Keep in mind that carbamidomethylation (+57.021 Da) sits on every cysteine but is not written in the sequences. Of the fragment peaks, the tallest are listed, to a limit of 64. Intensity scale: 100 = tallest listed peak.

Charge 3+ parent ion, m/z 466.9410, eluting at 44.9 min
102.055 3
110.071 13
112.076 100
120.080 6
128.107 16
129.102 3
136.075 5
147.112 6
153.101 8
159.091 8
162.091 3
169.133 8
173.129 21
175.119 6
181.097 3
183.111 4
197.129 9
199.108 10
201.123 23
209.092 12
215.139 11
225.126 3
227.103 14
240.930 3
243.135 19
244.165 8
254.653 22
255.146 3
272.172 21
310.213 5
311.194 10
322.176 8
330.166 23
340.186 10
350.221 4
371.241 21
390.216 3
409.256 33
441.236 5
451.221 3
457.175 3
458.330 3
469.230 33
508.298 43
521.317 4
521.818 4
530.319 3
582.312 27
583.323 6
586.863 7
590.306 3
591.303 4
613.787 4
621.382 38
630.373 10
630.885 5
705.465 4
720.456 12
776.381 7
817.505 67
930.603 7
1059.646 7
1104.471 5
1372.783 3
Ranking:
- (ac)-PSLELPVLHVPR (99%)
Modifications: acetylation on the N-terminus | Precursor mass error: -1.4 ppm | Organism: Homo sapiens | Observed mass: 1397.801 Da | Order not shown by the fragments: none
Annotation: 102.06 is imm. E; 110.07 is imm. H; 112.08 is a1; 169.13 is PV-CO internal; 173.13 is SL-CO internal; 175.12 is y1; 183.11 is SL-H2O internal; 197.13 is PV internal; 199.11 is a2; 201.12 is SL internal; 209.09 is b2-H2O; 215.14 is LE-CO internal; 225.13 is LE-H2O internal; 227.10 is b2; 243.14 is LE internal; 254.65 is y4²⁺; 255.15 is y2-NH3; 272.17 is y2; 310.21 is LPV internal; 311.19 is y5²⁺; 322.18 is b3-H2O; 330.17 is SLE internal; 340.19 is b3; 350.22 is VLH internal; 371.24 is y3; 409.26 is y7²⁺; 441.24 is a4; 451.22 is b4-H2O; 469.23 is b4; 508.30 is y4; 521.32 is y9-H2O²⁺; 521.82 is y9-H2O²⁺ iso1; 530.32 is y9²⁺; 582.31 is b5; 586.86 is y10²⁺; 621.38 is y5; 630.37 is y11²⁺; 720.46 is y6; 817.51 is y7

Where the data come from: This one is from Homo sapiens. Fragmentation used: HCD.